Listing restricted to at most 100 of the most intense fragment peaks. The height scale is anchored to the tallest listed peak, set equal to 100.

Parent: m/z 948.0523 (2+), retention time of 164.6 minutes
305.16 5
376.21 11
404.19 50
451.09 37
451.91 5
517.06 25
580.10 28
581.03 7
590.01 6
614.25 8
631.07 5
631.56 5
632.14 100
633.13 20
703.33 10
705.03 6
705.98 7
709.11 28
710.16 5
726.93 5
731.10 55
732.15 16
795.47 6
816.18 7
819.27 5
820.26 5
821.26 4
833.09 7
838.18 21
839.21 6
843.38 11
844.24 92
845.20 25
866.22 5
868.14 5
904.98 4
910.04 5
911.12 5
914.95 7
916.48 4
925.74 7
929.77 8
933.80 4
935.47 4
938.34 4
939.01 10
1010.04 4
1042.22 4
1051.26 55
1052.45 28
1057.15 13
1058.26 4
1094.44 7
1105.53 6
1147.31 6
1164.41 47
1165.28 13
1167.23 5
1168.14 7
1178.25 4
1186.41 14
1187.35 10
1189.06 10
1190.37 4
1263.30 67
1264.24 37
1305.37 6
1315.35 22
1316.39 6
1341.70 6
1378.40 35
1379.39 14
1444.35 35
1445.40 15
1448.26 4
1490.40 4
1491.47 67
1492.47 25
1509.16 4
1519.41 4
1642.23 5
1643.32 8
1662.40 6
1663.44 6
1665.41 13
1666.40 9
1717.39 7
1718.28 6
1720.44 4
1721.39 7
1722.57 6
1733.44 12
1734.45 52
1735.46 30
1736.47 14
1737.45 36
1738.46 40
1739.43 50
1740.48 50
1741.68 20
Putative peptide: [TMTpro]-VLDVIVNEEEK[TMTpro] (prob. 99%)
Theoretical neutral mass: 1894.0908 Da
Stretches of unproven order: V6-N7
Peak labels:
451.09: y1
580.10: y2
709.11: y3
838.18: y4
1051.26: y6
1164.41: y7
1263.30: y8
1378.40: y9
1491.47: y10
404.19: b1
517.06: b2
632.14: b3
731.10: b4
844.24: b5
1186.41: b8
1315.35: b9
1444.35: b10
1147.31: y7-NH3
614.25: b3-H2O
376.21: a1
703.33: a4
939.01: parent-H2O++
451.91: y1 13C
581.03: y2 13C
633.13: b3 13C
710.16: y3 13C
732.15: b4 13C
839.21: y4 13C
845.20: b5 13C
1052.45: y6 13C
1165.28: y7 13C
1187.35: b8 13C
1264.24: y8 13C
1316.39: b9 13C
1379.39: y9 13C
1445.40: b10 13C
1492.47: y10 13C

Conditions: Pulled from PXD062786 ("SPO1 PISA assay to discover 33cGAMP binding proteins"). The sample derives from Bacillus phage SPO1. Sample conditions: material: phage-infected cell lysate; extract: soluble protein after heat treatment (PISA); multiplexed conditions: buffer control, 3′3′-cGAMP 200 µM, 3′3′-cGG 200 µM; heat gradient 48–58 °C. Protease for the digest: trypsin. For these measurements the instrument was Orbitrap Eclipse and fragmentation was done by CID. MS2 resolution: low (0.5 m/z tolerance).